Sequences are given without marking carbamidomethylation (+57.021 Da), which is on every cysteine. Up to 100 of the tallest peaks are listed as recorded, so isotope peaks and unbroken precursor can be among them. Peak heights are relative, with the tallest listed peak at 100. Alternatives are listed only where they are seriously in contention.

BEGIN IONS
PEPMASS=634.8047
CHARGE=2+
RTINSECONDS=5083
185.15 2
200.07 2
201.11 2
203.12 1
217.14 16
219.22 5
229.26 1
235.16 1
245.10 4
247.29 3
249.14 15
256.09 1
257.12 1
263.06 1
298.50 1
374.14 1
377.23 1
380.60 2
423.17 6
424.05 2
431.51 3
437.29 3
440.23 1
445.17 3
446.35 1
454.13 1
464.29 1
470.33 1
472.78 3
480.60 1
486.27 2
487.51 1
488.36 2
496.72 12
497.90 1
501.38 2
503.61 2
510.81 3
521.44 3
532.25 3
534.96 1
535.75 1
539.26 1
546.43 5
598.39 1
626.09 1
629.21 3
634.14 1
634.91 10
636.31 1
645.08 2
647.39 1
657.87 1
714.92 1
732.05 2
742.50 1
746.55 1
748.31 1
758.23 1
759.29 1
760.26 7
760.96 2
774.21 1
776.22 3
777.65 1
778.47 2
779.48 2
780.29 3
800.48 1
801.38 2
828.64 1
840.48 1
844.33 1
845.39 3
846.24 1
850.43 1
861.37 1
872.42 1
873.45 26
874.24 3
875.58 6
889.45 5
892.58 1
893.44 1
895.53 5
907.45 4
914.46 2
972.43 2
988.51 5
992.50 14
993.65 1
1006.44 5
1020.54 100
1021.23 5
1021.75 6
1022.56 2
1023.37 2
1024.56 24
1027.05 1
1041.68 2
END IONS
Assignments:
1020.54,b8
873.45,b7
1024.56,y8
217.14,a2
249.14,y2
992.50,a8
760.26,b6
1006.44,y8-18
895.53,y7
245.10,b2
780.29,y6
845.39,a7
Call: MLEDRDLFVM
Confidence: secure
Modified residues: none; Chemical formula: C55H89N13O17S2; Share of listed intensity explained: 54%; Backbone bonds with an ion: 6 of 9; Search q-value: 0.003; Protein match: Eukaryotic translation initiation factor 3 subunit A (Eif3a, P23116); Species: Mus musculus; Measured neutral mass: 1267.595 Da; Specificity: one end was not made by the enzyme; Stretches of unproven order: M1-L2, R5-D6, V9-M10

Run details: Species sampled: Mus musculus. Enzymatic digestion was performed using trypsin. Precursors were fragmented using HCD; instrument: Orbitrap Eclipse. Fragment m/z values are accurate only to about 0.5.